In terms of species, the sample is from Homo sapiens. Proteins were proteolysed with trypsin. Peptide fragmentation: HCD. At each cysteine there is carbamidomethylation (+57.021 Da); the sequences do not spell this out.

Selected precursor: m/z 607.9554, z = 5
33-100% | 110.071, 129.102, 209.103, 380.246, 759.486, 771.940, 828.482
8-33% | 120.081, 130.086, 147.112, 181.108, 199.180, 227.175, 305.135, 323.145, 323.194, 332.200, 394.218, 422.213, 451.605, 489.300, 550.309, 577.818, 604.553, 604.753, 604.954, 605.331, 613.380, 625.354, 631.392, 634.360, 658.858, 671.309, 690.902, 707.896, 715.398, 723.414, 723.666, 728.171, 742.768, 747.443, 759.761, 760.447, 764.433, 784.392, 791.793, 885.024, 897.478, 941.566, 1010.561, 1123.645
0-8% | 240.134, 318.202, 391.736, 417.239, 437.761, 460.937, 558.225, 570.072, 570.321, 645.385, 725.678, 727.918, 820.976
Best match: HANVKIFSEKLLLLLNRGDDPVRIFK, 99%
PTMs: none; Formula: C140H231N39O36; Calculated monoisotopic mass: 3034.7444 Da; Error: -1.2 ppm; Matched intensity: 75%; Taxon: Homo sapiens; Residues the ladder does not order: H1-A2, S8-K10, N16-D19, P21-F25
Marked peaks: y1+ 147.11; y6+ 759.49; y6++ 380.25; y7++ 437.76; y11++ 658.86; y12++ 715.40; y13++ 771.94; y14++ 828.48; y15++ 885.02; y16++ 941.57; y19+++ 742.77; y20+++ 791.79; b2+ 209.10; b3+ 323.15; b4+ 422.21; b5+ 550.31; b6++ 332.20; b10++ 577.82; b11++ 634.36; b12++ 690.90; b12+++ 460.94; b13++ 747.44; b20+++ 759.76; y1-H2O+ 129.10; y1-NH3+ 130.09; b3-H2O+ 305.14; b6-H2O+ 645.39; b6-H2O++ 323.19; b11-H2O++ 625.35; a2+ 181.11; a4+ 394.22; parent-NH3^5 604.55; int. LL-CO 199.18; int. LL 227.18; int. PVRIF 613.38; imm(H) 110.07; imm(F) 120.08; parent-NH3^5 13C 604.75; parent-NH3^5 13C2 604.95